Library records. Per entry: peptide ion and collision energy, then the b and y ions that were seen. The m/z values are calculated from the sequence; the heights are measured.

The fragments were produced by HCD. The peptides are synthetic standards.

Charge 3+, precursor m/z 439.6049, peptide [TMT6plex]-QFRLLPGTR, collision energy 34
120.081 | 0.040 immonium F
175.119 | 0.380 y1+
215.624 | 0.210 y4++
272.166 | 0.010 y5++
276.167 | 0.020 y2+
331.203 | 0.410 b3++
333.188 | 0.080 y3+
358.229 | 0.210 b1+
387.745 | 0.110 b4++
406.759 | 0.020 y7++
430.241 | 1.000 y4+
444.287 | 0.310 b5++
480.293 | 0.060 y8++
492.813 | 0.030 b6++
505.297 | 0.130 b2+
521.324 | 0.350 b7++
543.325 | 0.170 y5+
571.848 | 0.220 b8++
656.409 | 0.180 y6+
774.482 | 0.010 b4+
887.566 | 0.010 b5+

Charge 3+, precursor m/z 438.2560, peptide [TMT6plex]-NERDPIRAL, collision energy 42
132.102 | 0.150 y1+
203.139 | 0.070 y2+
285.192 | 0.050 y5++
315.182 | 0.320 b3++
344.213 | 0.400 b1+
359.240 | 0.220 y3+
372.696 | 1.000 b4++
420.756 | 0.030 y7++
421.222 | 0.180 b5++
472.324 | 0.130 y4+
473.256 | 0.290 b2+
477.764 | 0.100 b6++
485.277 | 0.010 y8++
569.377 | 0.580 y5+
629.357 | 0.020 b3+
684.404 | 0.030 y6+
744.384 | 0.010 b4+

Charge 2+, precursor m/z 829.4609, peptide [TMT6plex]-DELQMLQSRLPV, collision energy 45
215.139 | 0.760 y2+
328.223 | 0.050 y3+
345.197 | 0.740 b1+
474.240 | 0.770 b2+
484.324 | 0.050 y4+
571.356 | 0.080 y5+
587.324 | 0.510 b3+
665.853 | 0.090 b9++
699.415 | 0.060 y6+
715.382 | 1.000 b4+
812.499 | 0.080 y7+
846.423 | 0.510 b5+
943.539 | 0.060 y8+
959.507 | 0.200 b6+
1071.598 | 0.080 y9+
1174.598 | 0.050 b8+
1184.682 | 0.070 y10+
1313.725 | 0.090 y11+

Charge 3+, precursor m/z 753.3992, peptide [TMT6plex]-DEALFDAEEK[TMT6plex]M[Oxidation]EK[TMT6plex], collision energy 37
345.197 | 1.000 b1+
376.276 | 0.784 y1+
474.240 | 0.750 b2+
505.318 | 0.409 y2+
545.277 | 0.750 b3+
569.831 | 0.057 y5++
634.352 | 0.023 y6++
652.354 | 0.057 y3+
658.361 | 0.648 b4+
669.871 | 0.227 y7++
727.384 | 0.068 y8++
800.918 | 0.034 y9++
803.922 | 0.148 b10++
805.429 | 0.227 b5+
920.456 | 0.784 b6+
941.961 | 0.080 b12++
991.493 | 0.114 b7+
1249.579 | 0.057 b9+